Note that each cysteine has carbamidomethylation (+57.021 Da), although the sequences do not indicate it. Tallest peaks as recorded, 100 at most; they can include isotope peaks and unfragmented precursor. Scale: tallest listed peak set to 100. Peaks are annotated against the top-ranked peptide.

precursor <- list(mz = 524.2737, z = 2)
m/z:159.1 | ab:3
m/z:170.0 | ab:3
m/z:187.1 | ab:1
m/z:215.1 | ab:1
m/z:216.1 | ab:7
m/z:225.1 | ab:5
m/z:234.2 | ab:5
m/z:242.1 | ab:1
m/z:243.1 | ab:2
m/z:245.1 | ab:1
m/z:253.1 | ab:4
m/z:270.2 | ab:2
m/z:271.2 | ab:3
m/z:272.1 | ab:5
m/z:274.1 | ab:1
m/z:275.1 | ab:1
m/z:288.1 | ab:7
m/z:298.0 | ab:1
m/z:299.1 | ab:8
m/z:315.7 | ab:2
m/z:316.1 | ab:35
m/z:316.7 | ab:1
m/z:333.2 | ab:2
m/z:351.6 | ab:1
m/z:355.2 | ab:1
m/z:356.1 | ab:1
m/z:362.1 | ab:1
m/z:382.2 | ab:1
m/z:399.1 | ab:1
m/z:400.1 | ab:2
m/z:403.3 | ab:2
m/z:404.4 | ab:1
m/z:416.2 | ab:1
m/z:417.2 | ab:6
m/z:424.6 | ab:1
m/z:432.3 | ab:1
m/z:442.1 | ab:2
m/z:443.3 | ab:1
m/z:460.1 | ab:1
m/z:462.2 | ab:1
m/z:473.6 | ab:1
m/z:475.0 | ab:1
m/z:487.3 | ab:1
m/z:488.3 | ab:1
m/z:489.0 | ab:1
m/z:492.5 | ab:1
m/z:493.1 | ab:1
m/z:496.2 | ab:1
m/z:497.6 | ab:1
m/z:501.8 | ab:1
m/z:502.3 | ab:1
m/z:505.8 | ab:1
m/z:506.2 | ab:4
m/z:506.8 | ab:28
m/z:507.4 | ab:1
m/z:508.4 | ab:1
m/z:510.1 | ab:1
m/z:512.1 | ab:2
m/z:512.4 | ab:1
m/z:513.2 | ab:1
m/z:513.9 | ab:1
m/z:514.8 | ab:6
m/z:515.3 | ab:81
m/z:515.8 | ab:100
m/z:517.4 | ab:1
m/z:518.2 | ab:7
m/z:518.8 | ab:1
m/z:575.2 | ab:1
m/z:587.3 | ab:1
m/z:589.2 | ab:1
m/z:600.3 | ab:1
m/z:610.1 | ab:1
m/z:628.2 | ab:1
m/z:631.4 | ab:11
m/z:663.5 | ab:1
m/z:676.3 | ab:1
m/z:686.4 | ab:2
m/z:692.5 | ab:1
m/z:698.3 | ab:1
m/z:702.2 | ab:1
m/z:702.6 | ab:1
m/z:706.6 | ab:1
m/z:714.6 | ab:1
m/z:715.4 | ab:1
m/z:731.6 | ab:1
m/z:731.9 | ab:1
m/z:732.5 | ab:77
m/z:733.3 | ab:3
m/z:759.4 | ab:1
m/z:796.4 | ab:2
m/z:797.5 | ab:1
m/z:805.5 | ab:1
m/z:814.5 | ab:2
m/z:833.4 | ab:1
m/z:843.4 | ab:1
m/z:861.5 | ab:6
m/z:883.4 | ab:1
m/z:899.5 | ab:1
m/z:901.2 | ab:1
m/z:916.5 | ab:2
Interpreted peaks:
- 234.2: y2 +SK
- 333.2: y3 +V
- 518.2: y5 +NA
- 631.4: y6 +I
- 732.5: y7 +T
- 861.5: y8 +E
- 316.1: b2 +WE
- 417.2: b3 +T
- 814.5: b7
- 216.1: y2-H2O
- 299.1: b2-NH3
- 288.1: a2
- 515.8: parent-H2O++
- 733.3: y7 iso1
Possible identities:
* WETINAVSK: 0.99
Mods: none | Chemical formula: C47H74N12O15 | Monoisotopic mass: 1046.5397 Da | Precursor error: -6.5 ppm | Matched intensity: 56% | Backbone bonds with an ion: 6 of 8 | Protein: 1-deoxy-D-xylulose-5-phosphate synthase (AB1Y20_016559, A0AB34ID38) | Taxon: Prymnesium parvum | Measured neutral mass: 1046.533 Da | Order not shown by the fragments: N5-A6, S8-K9

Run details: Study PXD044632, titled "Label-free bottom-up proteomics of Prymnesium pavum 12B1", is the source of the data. The sample analysed here came from Prymnesium parvum. Conditions of this sample: strain: 12B1; material: lyophilized cell pellet; extract: tryptic peptides (urea/SDS lysate). The protease used was trypsin. Acquisition: CID on Orbitrap Fusion. Low-resolution MS/MS; allow 0.5 m/z on fragment masses.